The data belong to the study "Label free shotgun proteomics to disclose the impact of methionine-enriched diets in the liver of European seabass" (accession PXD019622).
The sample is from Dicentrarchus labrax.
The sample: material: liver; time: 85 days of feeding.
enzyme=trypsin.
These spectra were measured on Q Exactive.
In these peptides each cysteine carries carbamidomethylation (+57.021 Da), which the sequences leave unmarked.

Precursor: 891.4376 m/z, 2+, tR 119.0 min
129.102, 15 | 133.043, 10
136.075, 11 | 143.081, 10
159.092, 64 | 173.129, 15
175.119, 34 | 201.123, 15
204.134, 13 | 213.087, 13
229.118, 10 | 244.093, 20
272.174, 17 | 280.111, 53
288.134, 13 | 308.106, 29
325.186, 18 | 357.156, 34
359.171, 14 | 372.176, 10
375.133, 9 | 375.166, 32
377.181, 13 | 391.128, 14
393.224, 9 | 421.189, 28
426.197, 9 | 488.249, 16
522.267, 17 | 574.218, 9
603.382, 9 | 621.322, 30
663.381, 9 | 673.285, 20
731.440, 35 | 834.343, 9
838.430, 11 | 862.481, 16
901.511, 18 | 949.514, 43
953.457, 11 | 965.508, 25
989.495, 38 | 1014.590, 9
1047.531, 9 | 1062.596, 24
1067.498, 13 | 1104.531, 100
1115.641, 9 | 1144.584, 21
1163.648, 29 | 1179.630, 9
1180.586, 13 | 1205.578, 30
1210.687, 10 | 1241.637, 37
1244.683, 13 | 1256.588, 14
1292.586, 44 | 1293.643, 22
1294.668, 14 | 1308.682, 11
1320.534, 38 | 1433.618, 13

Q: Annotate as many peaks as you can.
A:
  1104.531 y9
  175.119 y1
  1205.578 y10
  522.267 y4
  359.171 b4-H2O
  377.181 b4
  143.081 b2
  393.224 y3

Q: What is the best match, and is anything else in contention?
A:
* AAFSLSTPEQIDEAFR, probability 99%

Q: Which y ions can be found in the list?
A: y1, y3, y4, y9 and y10.

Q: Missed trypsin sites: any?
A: Zero missed sites.

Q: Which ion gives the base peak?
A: The annotation at m/z 1104.531 is y9, which stands for the last 9 residues (PEQIDEAFR), charge 1+.